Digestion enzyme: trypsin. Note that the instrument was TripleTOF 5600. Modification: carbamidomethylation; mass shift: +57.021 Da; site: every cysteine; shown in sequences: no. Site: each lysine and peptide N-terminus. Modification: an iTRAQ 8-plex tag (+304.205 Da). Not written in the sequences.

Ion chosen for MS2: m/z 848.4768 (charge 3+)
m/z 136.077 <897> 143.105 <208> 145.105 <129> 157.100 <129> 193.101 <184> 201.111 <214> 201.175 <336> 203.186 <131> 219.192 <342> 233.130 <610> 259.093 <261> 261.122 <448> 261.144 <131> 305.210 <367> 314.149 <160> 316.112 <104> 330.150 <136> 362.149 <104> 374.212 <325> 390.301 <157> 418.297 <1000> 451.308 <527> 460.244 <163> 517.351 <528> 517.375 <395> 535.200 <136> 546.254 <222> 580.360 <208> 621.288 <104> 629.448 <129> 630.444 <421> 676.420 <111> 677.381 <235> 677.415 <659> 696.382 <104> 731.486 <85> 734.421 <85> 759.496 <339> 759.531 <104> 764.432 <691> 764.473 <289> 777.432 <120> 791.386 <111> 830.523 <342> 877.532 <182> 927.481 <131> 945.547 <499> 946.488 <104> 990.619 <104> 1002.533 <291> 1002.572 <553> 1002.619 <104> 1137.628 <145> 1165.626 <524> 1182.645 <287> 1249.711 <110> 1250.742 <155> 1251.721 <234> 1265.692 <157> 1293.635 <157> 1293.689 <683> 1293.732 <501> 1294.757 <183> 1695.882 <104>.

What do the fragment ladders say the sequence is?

From precursor m/z 848.4768 and charge 3+, the neutral mass comes to 2542.409 Da.

Reading the y ions from the C-terminus, with water plus a proton (19.018) as the start:
y2 580.360: +561.342 = possibly E + K(+304.21)
y3 677.415: +97.055 = P
y4 764.432: +87.017 = S
y5 877.532: +113.100 = L/I
y6 990.619: +113.087 = L/I
y8 1250.742: +260.123 = possibly L/I + M(+15.99), or P + Y
Intact peptide (MH+) less the final y ion: 1292.67 = a stretch of undetermined residues

From the N-terminus, the b series, with one proton (1.007) as its origin:
b1 418.297: +417.290 = L/I with the terminal +304.21
b2 517.375: +99.078 = V
b3 630.444: +113.069 = L/I
b4 759.496: +129.052 = E
b5 830.523: +71.027 = A
b6 945.547: +115.024 = D
b7 1002.572: +57.025 = G
b8 1165.626: +163.054 = Y
b9 1293.689: +128.063 = Q

The steps fix LVLEADGYQ(260.123 Da)LLSP(561.342 Da), where a mass stands for residues that they leave open. L is written for L/I.

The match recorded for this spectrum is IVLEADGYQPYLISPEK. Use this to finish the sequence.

PY accounts for the 260.123 gap (calc. 260.116).
EK[iTRAQ8plex] accounts for the 561.342 gap (calc. 561.343).
Peptide mass: 2542.414 Da (calculated).

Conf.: 99%
Ion assignments:
580.360 → y2
677.415 → y3
764.432 → y4
877.532 → y5
990.619 → y6
1250.742 → y8
418.297 → b1
517.375 → b2
630.444 → b3
759.496 → b4
830.523 → b5
945.547 → b6
1002.572 → b7
1165.626 → b8
1293.689 → b9
374.212 → y4-NH3++
1695.882 → y12-H2O
390.301 → a1
233.130 → internal PY-CO
261.122 → internal PY
316.112 → internal EAD
136.077 → immonium Y
305.210 → tag ion